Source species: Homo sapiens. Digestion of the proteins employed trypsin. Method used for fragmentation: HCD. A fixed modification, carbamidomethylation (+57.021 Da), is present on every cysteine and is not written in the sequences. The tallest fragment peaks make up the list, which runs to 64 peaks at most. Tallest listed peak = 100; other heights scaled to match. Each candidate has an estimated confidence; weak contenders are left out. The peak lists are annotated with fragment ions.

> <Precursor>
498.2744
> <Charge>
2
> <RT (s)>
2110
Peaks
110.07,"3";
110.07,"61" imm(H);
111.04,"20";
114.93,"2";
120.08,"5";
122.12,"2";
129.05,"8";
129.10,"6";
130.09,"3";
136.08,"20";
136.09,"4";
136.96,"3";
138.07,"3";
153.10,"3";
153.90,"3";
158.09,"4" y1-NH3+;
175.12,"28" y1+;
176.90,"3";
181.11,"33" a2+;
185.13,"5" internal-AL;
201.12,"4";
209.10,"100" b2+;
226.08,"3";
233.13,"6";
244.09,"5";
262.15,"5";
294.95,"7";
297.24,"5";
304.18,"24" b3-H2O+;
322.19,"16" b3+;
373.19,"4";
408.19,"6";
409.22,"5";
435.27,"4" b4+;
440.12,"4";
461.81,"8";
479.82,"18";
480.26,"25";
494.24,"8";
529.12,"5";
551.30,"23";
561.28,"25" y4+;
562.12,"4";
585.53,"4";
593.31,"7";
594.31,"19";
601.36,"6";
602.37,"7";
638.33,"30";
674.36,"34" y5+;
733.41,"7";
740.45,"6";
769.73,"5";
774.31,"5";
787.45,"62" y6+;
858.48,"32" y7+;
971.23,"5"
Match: HALIWAQ(+0.98)R
Reliability: confident, 99%
Other contenders: none found
Modified residues: deamidation on Q7
Precursor error: -0.6 ppm
Backbone bonds with an ion: 5 of 7
Protein match: Leucine-rich repeat and coiled-coil domain-containing protein 1 (LRRCC1, Q9C099)
Position in protein: 673-680
Stretches of unproven order: W5-Q7